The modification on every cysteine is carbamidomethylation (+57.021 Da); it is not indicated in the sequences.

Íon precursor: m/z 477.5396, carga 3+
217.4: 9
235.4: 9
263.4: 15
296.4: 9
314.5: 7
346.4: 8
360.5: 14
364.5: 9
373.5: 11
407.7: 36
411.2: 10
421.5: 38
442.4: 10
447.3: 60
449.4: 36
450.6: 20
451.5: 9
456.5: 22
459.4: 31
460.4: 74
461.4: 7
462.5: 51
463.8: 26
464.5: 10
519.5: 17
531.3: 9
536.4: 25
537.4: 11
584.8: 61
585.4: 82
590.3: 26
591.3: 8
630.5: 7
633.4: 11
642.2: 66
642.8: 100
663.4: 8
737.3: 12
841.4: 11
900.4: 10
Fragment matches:
y6	590.3
y7 +F	737.3
y8 +Y	900.4
y8^2	450.6
y9^2 +H	519.5
y10^2 +M	584.8
y11^2 +D	642.2
b4	531.3
b6 +YF	841.4
b6^2	421.5
b8^2 +DD	536.4
y4 or y7-18^2	360.5
y6 13C	591.3
ID: FDMHYFDDAAAK (99%)
Mods: none | Formula: C65H87N15O20S | Calculated monoisotopic mass: 1429.5973 Da | Mass error: -0.2 ppm | Bond coverage: 7 of 11 | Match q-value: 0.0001 | Taxon: Chlamydomonas reinhardtii | Residues the ladder does not order: A9-K12

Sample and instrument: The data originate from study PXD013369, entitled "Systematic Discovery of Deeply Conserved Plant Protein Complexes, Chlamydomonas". Species of origin: Chlamydomonas reinhardtii. Conditions of this sample: run type: fraction series; material: whole cells; fraction: 50. Protein cleavage by trypsin. Note that fragmentation was by CID. Low-resolution MS/MS; allow 0.5 m/z on fragment masses.